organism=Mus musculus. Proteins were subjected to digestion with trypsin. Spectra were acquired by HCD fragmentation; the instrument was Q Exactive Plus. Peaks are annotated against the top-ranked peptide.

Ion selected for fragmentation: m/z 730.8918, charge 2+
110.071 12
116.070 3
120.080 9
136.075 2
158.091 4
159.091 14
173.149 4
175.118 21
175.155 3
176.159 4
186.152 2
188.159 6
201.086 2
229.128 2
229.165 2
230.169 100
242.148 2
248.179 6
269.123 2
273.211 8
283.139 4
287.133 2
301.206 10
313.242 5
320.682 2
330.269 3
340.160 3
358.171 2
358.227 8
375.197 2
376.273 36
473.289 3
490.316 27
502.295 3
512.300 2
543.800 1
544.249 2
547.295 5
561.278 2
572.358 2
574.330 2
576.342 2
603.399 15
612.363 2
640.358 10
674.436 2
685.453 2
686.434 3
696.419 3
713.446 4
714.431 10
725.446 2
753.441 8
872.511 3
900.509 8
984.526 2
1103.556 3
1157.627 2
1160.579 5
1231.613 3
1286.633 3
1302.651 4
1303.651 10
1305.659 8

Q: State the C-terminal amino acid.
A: Arginine [R].

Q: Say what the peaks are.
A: 175.118 (y(1)); 375.197 (y(3)); 561.278 (y(4)); 1103.556 (y(9)); 1160.579 (y(10)); 301.206 (b(1)); 358.227 (b(2)); 512.300 (b(4)); 640.358 (b(5)); 753.441 (b(6)); 900.509 (b(7)); 1157.627 (b(9)); 158.091 (y(1)-NH3); 287.133 (y(2)-NH3); 358.171 (y(3)-NH3); 544.249 (y(4)-NH3); 273.211 (a(1)); 612.363 (a(5)); 725.446 (a(6)); 872.511 (a(7)); 283.139 (int. PGQ); 340.160 (int. GPGQ); 120.080 (immonium F); 159.091 (immonium W); 230.169 (whole tag)

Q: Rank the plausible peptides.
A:
#1 (+229.16)-AGPGQLFWAER, probability 0.99

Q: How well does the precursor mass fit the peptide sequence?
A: A theoretical m/z of 730.8960 puts the error at -5.8 ppm.